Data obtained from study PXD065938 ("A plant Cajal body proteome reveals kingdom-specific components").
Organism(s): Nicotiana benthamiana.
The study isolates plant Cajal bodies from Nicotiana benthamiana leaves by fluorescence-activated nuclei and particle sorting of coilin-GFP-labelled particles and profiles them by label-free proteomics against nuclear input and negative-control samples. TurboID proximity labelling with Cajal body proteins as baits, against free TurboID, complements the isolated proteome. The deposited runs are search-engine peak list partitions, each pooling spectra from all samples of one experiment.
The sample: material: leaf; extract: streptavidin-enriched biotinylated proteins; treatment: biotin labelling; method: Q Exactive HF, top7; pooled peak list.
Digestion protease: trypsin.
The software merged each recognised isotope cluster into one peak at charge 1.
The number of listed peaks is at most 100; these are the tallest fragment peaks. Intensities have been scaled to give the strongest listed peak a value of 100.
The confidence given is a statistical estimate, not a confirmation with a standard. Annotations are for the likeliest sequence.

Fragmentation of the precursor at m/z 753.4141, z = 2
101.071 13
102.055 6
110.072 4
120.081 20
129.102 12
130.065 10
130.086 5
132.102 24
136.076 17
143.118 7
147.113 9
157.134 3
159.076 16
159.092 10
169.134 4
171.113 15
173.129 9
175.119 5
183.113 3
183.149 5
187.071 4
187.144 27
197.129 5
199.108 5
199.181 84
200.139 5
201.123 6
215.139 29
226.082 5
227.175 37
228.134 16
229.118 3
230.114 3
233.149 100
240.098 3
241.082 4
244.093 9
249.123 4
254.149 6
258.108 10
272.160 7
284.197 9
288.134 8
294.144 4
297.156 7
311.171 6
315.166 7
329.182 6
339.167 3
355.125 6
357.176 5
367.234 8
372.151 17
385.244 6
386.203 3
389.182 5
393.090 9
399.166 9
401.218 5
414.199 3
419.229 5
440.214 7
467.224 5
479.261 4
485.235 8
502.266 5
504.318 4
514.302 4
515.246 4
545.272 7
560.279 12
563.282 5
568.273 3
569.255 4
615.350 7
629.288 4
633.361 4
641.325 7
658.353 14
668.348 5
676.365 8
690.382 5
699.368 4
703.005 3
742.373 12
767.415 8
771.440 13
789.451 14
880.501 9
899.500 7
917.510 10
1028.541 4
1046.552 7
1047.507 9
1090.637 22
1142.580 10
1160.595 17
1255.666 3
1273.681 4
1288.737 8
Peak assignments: [(132.102, "y1"), (233.149, "y2"), (227.175, "b2"), (284.197, "b3"), (385.244, "b4"), (633.361, "b6"), (690.382, "b7"), (789.451, "b8"), (917.510, "b9"), (1046.552, "b10"), (1160.595, "b11"), (1273.681, "b12"), (215.139, "y2-H2O"), (699.368, "y6-H2O"), (367.234, "b4-H2O"), (514.302, "b5-H2O"), (615.350, "b6-H2O"), (771.440, "b8-H2O"), (899.500, "b9-H2O"), (1028.541, "b10-H2O"), (1142.580, "b11-H2O"), (1255.666, "b12-H2O"), (199.181, "a2"), (143.118, "int IG-CO"), (159.076, "int GT"), (171.113, "int IG"), (200.139, "int VQ-CO"), (226.082, "int EN-H2O"), (228.134, "int VQ"), (230.114, "int QE-CO"), (240.098, "int QE-H2O"), (244.093, "int EN"), (249.123, "int TF"), (254.149, "int IGT-H2O"), (258.108, "int QE"), (272.160, "int IGT"), (311.171, "int NLT-H2O"), (329.182, "int NLT"), (339.167, "int VQE-H2O"), (357.176, "int VQE"), (372.151, "int QEN"), (386.203, "int TGVQ"), (414.199, "int GVQE"), (419.229, "int IGTF"), (485.235, "int QENL"), (101.071, "imm(Q)"), (102.055, "imm(E)"), (120.081, "imm(F)")]
Putative peptide: IIGTFTGVQENLTI [0.99]
Mods: none | Monoisotopic mass: 1504.8137 Da | Precursor error: -0.0 ppm | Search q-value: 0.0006 | Neutral mass: 1504.814 Da